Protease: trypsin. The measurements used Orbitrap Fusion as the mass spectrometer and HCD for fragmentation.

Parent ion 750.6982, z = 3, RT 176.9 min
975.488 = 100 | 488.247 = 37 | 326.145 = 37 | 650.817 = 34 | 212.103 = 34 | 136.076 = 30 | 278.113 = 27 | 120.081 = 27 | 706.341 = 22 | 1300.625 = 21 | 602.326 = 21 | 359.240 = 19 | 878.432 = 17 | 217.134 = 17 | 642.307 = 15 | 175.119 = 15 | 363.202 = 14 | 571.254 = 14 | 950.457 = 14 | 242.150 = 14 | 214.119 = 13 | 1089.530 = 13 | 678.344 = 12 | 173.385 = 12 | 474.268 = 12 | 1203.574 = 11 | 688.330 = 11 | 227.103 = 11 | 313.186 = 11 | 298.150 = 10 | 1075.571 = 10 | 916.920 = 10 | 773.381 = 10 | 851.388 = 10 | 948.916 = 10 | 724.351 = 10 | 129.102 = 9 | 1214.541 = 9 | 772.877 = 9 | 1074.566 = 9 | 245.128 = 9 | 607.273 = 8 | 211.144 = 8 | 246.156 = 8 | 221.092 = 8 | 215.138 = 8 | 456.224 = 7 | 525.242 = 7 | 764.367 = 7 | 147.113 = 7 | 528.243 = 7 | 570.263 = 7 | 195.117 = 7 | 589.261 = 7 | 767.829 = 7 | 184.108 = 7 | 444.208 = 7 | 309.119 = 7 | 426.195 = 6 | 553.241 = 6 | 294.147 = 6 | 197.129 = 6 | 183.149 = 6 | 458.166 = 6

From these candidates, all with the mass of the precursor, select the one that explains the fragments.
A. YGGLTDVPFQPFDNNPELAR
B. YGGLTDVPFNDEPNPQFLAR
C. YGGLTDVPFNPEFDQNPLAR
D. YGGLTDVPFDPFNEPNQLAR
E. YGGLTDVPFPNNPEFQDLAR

Selected: E, YGGLTDVPFPNNPEFQDLAR.

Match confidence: high
Ion assignments: 120.081 imm. F; 136.076 imm. Y; 175.119 y1; 184.108 int PN-CO; 197.129 int VP; 212.103 int PN; 215.138 int LT; 217.134 int PF-CO; 221.092 b2; 227.103 int PE; 245.128 int PF; 246.156 y2; 278.113 b3; 326.145 int PNN; 359.240 y3; 456.224 int PFPN; 474.268 y4; 488.247 y8++; 570.263 int PFPNN; 589.261 b6-H2O; 602.326 y5; 607.273 b6; 642.307 y11-NH3++; 650.817 y11++; 678.344 a7; 688.330 b7-H2O; 706.341 b7; 724.351 y12++; 764.367 y13-NH3++; 772.877 y13++; 773.381 y13++ isotope; 878.432 y7; 950.457 b9; 975.488 y8; 1089.530 y9; 1203.574 y10; 1300.625 y11